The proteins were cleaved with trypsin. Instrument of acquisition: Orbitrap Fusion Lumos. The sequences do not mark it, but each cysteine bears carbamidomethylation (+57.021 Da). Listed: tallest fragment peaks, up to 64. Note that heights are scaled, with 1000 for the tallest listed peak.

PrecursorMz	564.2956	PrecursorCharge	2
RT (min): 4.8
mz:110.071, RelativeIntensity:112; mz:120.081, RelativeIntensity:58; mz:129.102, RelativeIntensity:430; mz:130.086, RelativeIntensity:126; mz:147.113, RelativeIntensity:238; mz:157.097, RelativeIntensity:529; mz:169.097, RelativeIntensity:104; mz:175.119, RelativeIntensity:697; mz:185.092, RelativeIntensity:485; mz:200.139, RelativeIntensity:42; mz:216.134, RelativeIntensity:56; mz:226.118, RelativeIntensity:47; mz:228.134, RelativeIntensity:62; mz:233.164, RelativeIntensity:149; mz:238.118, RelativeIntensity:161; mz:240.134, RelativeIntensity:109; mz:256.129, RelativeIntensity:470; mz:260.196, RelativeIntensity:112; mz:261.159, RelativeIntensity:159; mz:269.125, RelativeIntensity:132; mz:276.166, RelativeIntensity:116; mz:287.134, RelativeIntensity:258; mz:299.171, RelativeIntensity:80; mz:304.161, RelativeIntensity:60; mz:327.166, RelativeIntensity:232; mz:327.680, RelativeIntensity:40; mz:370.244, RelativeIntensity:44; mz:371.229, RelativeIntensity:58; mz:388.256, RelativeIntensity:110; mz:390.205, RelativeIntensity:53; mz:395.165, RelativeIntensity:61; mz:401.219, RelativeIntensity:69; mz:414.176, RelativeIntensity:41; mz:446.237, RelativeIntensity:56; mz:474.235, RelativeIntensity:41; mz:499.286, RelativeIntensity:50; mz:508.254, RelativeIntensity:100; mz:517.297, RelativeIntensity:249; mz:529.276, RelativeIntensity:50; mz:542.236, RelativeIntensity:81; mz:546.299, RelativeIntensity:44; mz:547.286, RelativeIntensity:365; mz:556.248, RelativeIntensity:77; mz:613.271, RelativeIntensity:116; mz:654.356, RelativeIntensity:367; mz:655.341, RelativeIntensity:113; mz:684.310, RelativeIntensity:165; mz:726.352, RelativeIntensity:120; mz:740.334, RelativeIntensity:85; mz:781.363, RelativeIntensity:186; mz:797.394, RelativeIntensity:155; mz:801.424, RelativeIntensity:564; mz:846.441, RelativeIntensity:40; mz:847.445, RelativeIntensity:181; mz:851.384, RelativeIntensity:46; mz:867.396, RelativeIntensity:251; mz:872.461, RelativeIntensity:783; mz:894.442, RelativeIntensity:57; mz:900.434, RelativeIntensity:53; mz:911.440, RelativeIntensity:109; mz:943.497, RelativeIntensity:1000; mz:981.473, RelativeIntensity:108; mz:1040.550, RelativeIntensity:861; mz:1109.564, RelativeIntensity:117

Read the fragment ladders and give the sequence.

Precursor m/z 564.2956 at 2+ works out to 1126.577 Da neutral mass.

y ions: C-terminus first, starting mass water plus a proton (19.018):
y1 147.113: +128.095 = K
y2 260.196: +113.083 = L/I
y3 388.256: +128.060 = Q
y4 517.297: +129.041 = E
y5 654.356: +137.059 = H
y6 801.424: +147.068 = F
y7 872.461: +71.037 = A
y8 943.497: +71.036 = A
y9 1040.550: +97.053 = P
Intact peptide (MH+) less the final y ion: 87.03 = S

Series: b; read from: N-terminus; start: a proton (1.007):
b2 185.092: +184.085 = a gap, perhaps P + S
b3 256.129: +71.037 = A
b4 327.166: +71.037 = A
b5 474.235: +147.069 = F
b7 740.334: +266.099 = a gap, perhaps E + H
b9 981.473: +241.139 = a gap, perhaps L/I + Q
(MH+ - H2O) less the final b ion: 128.10 = K

The peptide comes out as SPAAFHEQIK, calculated mass 1126.577 Da. Caveat: nothing in these steps tells L from I.

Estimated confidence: 99%
Identified fragments: y8+ = 943.497 | y9+ = 1040.550 | y7+ = 872.461 | y6+ = 801.424 | a2+ = 157.097 | b2+ = 185.092 | b3+ = 256.129 | y1-H2O+ = 129.102 | y5+ = 654.356 | y4+ = 517.297 | y1+ = 147.113 | b4+ = 327.166 | b3-H2O+ = 238.118 | y1-NH3+ = 130.086 | y2+ = 260.196 | imm(H) = 110.071 | y3+ = 388.256 | int PAA = 240.134 | b9+ = 981.473 | int PA = 169.097 | int HEQI = 508.254 | b7+ = 740.334 | int FHEQ = 542.236 | a4+ = 299.171 | y6++ = 401.219 | a3+ = 228.134 | int HEQ = 395.165 | y3-NH3+ = 371.229 | imm(F) = 120.081 | a5+ = 446.237 | y4-H2O+ = 499.286 | y3-H2O+ = 370.244 | b5+ = 474.235 | int FHE = 414.176 | y5++ = 327.680